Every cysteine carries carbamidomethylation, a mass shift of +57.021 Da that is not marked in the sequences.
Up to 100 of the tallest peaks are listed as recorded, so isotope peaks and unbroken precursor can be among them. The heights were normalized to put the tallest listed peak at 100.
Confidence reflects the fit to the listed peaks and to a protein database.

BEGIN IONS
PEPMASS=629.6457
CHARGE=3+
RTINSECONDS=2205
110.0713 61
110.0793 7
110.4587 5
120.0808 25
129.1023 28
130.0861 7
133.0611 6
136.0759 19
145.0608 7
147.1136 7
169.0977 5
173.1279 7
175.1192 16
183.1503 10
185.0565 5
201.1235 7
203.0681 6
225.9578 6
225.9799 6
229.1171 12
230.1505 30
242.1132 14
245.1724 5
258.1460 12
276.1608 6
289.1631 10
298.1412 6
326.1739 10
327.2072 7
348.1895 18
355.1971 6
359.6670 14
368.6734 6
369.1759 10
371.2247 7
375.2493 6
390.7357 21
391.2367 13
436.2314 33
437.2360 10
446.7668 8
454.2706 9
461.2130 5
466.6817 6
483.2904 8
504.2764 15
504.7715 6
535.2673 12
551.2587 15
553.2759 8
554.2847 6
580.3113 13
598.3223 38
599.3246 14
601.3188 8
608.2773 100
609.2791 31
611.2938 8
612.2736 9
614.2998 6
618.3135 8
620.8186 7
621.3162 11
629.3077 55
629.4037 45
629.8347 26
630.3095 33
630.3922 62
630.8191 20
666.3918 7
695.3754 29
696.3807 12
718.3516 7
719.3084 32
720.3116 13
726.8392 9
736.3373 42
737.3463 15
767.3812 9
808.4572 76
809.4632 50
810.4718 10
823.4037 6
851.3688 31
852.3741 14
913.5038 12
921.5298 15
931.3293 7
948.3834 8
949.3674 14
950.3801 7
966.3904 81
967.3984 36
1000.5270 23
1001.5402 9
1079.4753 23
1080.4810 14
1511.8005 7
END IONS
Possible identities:
* SGPLKDPLLDDQGDFNR (firm, 99%)
Molecular formula: C81H127N23O29
Precursor mass error: -0.9 ppm
Bonds covered: 15 of 16
Precursor neutral mass: 1885.915 Da
Residues whose order the peaks leave open: S1-G2
Assignments:
mz,ion
120.0808,imm. F
145.0608,b2
175.1192,y1
201.1235,internal LD-CO
229.1171,internal LD
242.1132,b3
289.1631,y2
326.1739,internal DPL
348.1895,b7++
355.1971,b4
359.6670,y6-H2O++
368.6734,y6++
436.2314,y3
437.2360,y3 M+1
483.2904,b5
551.2587,y4
554.2847,internal PLLDD
580.3113,b6-H2O
598.3223,b6
599.3246,b6 M+1
608.2773,y5
609.2791,y5 M+1
695.3754,b7
696.3807,b7 M+1
719.3084,y6-NH3
720.3116,y6-NH3 M+1
736.3373,y6
737.3463,y6 M+1
808.4572,b8
809.4632,b8 M+1
810.4718,b8 M+2
823.4037,y14++
851.3688,y7
852.3741,y7 M+1
921.5298,b9
948.3834,y8-H2O
949.3674,y8-NH3
966.3904,y8
967.3984,y8 M+1
1079.4753,y9
1080.4810,y9 M+1

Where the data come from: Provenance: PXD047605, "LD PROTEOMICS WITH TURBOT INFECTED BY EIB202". The sample originates from Scophthalmus maximus. The sample: material: liver lipid droplets; time: 48 hours post-injection; treatment: PBS injection (control). Protein digestion was performed with trypsin. Instrument: Q Exactive HF (fragmentation by HCD).